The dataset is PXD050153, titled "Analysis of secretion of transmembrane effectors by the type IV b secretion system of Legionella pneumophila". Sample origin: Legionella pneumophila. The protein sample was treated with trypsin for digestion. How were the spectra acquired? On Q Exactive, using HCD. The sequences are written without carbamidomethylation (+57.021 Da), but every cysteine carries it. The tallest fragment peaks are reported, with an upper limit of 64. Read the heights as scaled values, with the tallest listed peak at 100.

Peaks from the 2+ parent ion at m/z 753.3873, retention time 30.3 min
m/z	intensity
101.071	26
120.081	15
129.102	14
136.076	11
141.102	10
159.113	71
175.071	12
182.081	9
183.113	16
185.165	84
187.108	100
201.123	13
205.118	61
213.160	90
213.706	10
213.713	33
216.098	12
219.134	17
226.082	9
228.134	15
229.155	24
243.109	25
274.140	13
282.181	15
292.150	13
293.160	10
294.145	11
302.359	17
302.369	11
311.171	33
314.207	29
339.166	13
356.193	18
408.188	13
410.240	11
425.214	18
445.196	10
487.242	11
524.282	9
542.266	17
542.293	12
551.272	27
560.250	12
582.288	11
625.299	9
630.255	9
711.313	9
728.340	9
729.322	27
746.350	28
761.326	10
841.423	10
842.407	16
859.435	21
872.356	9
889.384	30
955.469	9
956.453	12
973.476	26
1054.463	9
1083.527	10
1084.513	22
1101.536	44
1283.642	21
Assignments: 205.118 = y(2); 292.150 = y(3); 213.160 = b(2); 314.207 = b(3); 542.293 = b(5); 746.350 = b(7); 859.435 = b(8); 973.476 = b(9); 1101.536 = b(10); 187.108 = y(2)-H2O; 274.140 = y(3)-H2O; 410.240 = b(4)-H2O; 524.282 = b(5)-H2O; 582.288 = b(6)-NH3; 728.340 = b(7)-H2O; 729.322 = b(7)-NH3; 841.423 = b(8)-H2O; 842.407 = b(8)-NH3; 955.469 = b(9)-H2O; 956.453 = b(9)-NH3; 1083.527 = b(10)-H2O; 1084.513 = b(10)-NH3; 1283.642 = b(12)-H2O; 185.165 = a(2); 183.113 = internal LS-H2O; 201.123 = internal LS; 216.098 = internal TN; 228.134 = internal LN; 243.109 = internal NQ; 356.193 = internal LNQ; 101.071 = imm Q
Top candidate: VLTNNGM(ox)LNQLSVS (99%)
Modifications: oxidation on M7; Chemical formula: C62H108N18O23S; Calculated monoisotopic mass: 1504.7555 Da; Mass error: +3.0 ppm; Matched intensity: 60%; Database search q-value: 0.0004; Organism: Legionella pneumophila; Neutral mass: 1504.760 Da